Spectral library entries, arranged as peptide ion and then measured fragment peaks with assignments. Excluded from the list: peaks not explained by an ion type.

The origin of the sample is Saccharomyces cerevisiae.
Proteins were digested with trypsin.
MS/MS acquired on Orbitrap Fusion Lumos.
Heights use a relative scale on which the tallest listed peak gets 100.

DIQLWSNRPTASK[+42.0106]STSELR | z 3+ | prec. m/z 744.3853
159.092, 2 = immonium W
175.119, 5 = y1
201.123, 29 = a2
214.155, 3 = internal-IQ-CO
229.118, 10 = b2
242.150, 3 = internal-IQ
288.203, 5 = y2
357.177, 32 = b3
470.261, 10 = b4
504.277, 2 = y4
605.326, 3 = y5
656.340, 4 = b5
687.870, 3 = y12++
692.357, 9 = y6
779.402, 2 = y14-H2O++
788.407, 57 = y14++
862.462, 2 = y7
872.441, 4 = y15-H2O++
872.940, 7 = y15-NH3++
881.447, 100 = y15++
928.984, 2 = y16-H2O++
929.482, 3 = y16-NH3++
937.989, 54 = y16++
949.493, 4 = y8
993.013, 2 = y17-H2O++
993.506, 7 = y17-NH3++
1002.018, 20 = y17++
1013.514, 2 = b8
1020.530, 2 = y9
1218.630, 7 = y11
ID confidence: 0.90